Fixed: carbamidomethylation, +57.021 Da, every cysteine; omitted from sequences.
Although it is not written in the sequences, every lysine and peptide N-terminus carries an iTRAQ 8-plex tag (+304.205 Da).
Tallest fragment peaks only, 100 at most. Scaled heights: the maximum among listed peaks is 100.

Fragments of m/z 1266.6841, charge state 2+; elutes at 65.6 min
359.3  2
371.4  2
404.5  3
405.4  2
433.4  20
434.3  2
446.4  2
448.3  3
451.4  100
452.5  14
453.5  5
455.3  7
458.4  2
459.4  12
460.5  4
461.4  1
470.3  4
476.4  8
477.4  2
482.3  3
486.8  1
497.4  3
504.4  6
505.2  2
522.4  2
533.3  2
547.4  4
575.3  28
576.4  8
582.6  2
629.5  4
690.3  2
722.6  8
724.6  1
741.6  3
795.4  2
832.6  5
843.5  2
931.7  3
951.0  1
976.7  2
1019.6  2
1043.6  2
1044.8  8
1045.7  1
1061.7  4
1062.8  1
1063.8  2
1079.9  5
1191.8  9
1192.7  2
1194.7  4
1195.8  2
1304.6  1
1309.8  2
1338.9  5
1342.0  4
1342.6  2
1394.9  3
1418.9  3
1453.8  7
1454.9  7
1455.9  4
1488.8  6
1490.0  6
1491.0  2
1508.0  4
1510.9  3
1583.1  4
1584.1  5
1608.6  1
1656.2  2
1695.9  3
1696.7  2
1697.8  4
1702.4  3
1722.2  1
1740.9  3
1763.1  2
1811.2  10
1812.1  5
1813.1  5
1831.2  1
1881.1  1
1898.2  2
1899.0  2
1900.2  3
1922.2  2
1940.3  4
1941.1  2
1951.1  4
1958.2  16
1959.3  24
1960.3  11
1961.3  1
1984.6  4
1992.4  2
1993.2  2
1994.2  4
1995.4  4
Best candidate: QAAPCVLFFDELDSIAK (99%)
Modified residues: only the fixed ones
Mass error: -0.7 ppm
Matched intensity: 63%
Cleavages seen: 15 of 16
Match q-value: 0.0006
From protein: Transitional endoplasmic reticulum ATPase (Vcp, P46462)
Order not shown by the fragments: P4-C5
Fragment ions: 433.4 -> b1, 434.3 -> b1+i, 451.4 -> y1, 452.5 -> y1+i, 476.4 -> a2, 504.4 -> b2, 505.2 -> b2+i, 522.4 -> y2, 547.4 -> a3, 575.3 -> b3, 576.4 -> b3+i, 722.6 -> y4, 832.6 -> b5, 931.7 -> b6, 1044.8 -> b7, 1045.7 -> b7+i, 1061.7 -> y7-H2O, 1079.9 -> y7, 1191.8 -> b8, 1192.7 -> b8+i, 1194.7 -> y8, 1195.8 -> y8+i, 1338.9 -> b9, 1342.0 -> y9, 1453.8 -> b10, 1454.9 -> b10+i, 1488.8 -> y10, 1583.1 -> b11, 1584.1 -> y11-H2O, 1695.9 -> b12, 1696.7 -> b12+i, 1811.2 -> b13, 1812.1 -> b13+i, 1898.2 -> b14, 1899.0 -> b14+i, 1958.2 -> y14, 1994.2 -> b15-NH3, 1995.4 -> b15-NH3+i

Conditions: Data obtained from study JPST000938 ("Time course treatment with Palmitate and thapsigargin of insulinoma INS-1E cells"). The sample was prepared from Rattus rattus. Sample details: material: INS-1E insulinoma cells; strain: INS-1E. The digesting enzyme was trypsin. Instrument: LTQ Orbitrap Velos, CID. Low-resolution MS/MS; allow 0.5 m/z on fragment masses.